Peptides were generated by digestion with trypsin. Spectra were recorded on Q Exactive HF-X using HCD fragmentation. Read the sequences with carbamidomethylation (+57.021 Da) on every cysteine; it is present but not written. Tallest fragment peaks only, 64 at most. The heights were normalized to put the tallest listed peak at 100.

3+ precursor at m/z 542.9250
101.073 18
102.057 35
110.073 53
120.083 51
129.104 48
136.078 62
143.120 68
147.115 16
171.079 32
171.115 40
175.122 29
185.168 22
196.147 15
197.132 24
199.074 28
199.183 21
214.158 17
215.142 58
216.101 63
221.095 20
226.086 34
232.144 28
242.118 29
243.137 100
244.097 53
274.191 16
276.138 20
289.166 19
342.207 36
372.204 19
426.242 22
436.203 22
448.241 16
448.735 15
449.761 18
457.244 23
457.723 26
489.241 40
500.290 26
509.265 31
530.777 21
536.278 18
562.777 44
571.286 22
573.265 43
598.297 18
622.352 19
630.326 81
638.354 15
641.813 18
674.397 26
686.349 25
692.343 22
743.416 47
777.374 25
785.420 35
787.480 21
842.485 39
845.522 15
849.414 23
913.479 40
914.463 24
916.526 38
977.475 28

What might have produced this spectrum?
NETSAFGAYLHM[+15.9949]GGR 99%

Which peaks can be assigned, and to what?
E immonium (102.057); H immonium (110.073); F immonium (120.083); Y immonium (136.078); y1 (175.122); a2 (216.101); b2-18 (226.086); y2 (232.144); b2 (244.097); int AFG (276.138); y3 (289.166); y4-64 (372.204); y4 (436.203); y9-64^2+ (457.244); y9^2+ (489.241); y5-64 (509.265); y10-64^2+ (530.777); y10^2+ (562.777); y5 (573.265); y11^2+ (598.297); y6-64 (622.352); y12^2+ (641.813); y6 (686.349); y13^2+ (692.343); y7-64 (785.420); y7 (849.414); y9-64 (913.479); y9 (977.475)
Apparently also in the isolation window: LEVISPVDGR [z=2] - b2 (243.137); b3 (342.207); y6 (630.326); y7 (743.416); y8 (842.485)